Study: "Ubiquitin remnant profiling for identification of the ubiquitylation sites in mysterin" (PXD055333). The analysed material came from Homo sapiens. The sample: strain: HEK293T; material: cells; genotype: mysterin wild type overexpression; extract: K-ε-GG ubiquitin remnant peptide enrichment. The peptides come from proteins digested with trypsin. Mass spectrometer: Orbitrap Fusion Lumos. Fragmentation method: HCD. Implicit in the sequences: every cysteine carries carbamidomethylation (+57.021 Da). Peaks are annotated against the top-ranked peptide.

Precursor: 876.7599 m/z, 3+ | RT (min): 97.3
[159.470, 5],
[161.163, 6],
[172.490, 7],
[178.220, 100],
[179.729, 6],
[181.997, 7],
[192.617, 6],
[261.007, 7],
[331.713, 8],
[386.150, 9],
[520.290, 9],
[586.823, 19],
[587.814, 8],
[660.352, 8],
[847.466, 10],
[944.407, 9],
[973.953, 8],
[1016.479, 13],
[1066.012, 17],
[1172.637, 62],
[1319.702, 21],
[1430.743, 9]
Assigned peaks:
520.29	y(3) +K(gg)MK
847.47	y(6) +LDV
1172.64	y(9) +PLD
586.82	y(9)^2
1319.70	y(10) +F
660.35	y(10)^2
1430.74	y(11)-NH3
Call: EAFTDADNFGIQFPLDLDVK(gg)MK, probability 55%; alternatively none of these, probability 45%